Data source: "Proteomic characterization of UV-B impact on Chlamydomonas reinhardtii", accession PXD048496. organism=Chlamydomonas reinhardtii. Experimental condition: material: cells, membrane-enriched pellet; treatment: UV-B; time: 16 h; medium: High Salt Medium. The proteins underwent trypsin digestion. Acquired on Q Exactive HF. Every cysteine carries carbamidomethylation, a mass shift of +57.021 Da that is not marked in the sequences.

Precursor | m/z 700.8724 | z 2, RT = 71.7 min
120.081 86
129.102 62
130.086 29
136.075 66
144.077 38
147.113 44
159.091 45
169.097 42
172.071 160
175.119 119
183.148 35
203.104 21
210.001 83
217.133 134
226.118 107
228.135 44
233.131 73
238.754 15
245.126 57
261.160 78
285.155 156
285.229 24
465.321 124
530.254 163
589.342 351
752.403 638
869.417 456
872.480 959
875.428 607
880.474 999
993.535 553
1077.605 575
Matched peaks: y1 at 175.119, y5 at 589.342, y6 at 752.403, y7 at 880.474, y8 at 993.535, b2 at 261.160, int(PF-CO) at 217.133, int(PF) at 245.126, immonium F at 120.081, immonium Y at 136.075
Best candidate: FIM(+15.99)IQYPFVAR [99%]
Mods: oxidation on M3 | Formula: C68H101N15O15S | Error: -1.4 ppm | Explained intensity: 44% | Backbone bonds with an ion: 6 of 10 | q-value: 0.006 | Neutral mass: 1399.730 Da | Residues the ladder does not order: F1-I2, P7-A10